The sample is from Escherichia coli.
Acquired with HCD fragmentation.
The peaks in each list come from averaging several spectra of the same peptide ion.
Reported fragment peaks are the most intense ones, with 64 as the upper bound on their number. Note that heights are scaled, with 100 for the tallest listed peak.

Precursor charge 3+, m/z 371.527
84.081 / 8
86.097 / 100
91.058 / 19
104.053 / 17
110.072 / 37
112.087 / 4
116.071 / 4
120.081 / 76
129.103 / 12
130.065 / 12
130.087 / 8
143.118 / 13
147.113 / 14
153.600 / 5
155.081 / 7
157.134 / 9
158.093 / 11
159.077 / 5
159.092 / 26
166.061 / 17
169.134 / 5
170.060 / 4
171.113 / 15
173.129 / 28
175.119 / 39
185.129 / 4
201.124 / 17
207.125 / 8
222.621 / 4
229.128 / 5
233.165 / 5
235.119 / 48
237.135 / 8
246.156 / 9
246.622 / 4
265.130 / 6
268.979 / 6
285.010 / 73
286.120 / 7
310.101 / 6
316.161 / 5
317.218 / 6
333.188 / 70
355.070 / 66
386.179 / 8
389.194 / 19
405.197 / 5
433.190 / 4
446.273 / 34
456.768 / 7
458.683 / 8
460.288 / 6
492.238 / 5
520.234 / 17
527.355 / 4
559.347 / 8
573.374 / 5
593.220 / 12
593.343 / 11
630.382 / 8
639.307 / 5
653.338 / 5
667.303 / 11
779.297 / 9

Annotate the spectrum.
175.119 [y1], 246.156 [y2], 333.188 [y3], 446.273 [y4], 593.343 [y5], 235.119 [b2], 389.194 [b4], 520.234 [b5], 667.303 [b6], 158.093 [y1-17], 229.128 [y2-17], 316.161 [y3-17], 207.125 [a2], 492.238 [a5], 639.307 [a6], 155.081 [int. PG], 159.077 [int. SA], 173.129 [int. LS-28], 201.124 [int. LS], 286.120 [int. PGM], 433.190 [int. PGMF], 86.097 [imm. L/I], 104.053 [imm. M], 110.072 [imm. H], 112.087 [imm. R-17], 120.081 [imm. F]

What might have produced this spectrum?
PHPGMFLSAR (0.99)

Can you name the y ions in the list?
y1, y2, y3, y4 and y5.

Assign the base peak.
The ion at m/z 86.097 is imm. L/I, corresponding to the immonium ion of leucine or isoleucine.

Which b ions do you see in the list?
b2, b4, b5 and b6.